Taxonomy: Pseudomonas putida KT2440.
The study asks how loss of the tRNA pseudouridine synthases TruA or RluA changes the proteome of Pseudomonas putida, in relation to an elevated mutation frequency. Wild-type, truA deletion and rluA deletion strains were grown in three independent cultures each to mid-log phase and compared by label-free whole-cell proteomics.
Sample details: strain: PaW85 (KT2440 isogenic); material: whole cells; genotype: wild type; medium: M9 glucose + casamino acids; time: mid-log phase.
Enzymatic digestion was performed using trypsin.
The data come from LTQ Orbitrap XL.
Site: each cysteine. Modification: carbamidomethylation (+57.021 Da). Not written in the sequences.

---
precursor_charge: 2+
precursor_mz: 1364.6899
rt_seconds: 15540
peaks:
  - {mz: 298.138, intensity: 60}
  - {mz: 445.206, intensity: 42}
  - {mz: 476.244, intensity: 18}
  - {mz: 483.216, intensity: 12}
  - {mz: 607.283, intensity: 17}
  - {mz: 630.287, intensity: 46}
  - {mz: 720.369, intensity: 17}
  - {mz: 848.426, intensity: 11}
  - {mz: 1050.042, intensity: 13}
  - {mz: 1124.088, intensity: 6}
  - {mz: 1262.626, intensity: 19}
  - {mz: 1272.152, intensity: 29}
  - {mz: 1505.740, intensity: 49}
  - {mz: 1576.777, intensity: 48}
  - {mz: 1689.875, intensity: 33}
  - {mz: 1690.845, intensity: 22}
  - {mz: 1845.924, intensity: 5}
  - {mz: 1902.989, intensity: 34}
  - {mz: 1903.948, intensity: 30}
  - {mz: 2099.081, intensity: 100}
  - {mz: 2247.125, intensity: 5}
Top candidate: GQPAEFPVGGVIAGWTEALQLMNAGSK
Confidence: confident, 99%
Modified residues: none
Calculated monoisotopic mass: 2727.3690 Da
Error: -1.4 ppm
Backbone bonds with an ion: 13 of 26
Protein: Peptidyl-prolyl cis-trans isomerase (fklB-I, Q88Q14)
Position in protein: 144-170
Stretches of unproven order: G1-Q2, P3-E5, P7-V8, G10-V11, G14-W15, T16-L19, N23-K27
Fragment ions: y5 (476.244), y6 (607.283), y7 (720.369), y8 (848.426), y12 (1262.626), y14 (1505.740), y15 (1576.777), y16 (1689.875), y18 (1845.924), y19 (1902.989), y21 (2099.081), y21^2 (1050.042), y25^2 (1272.152), b5 (483.216), b6 (630.287), int. PAE (298.138), int. PAEF (445.206)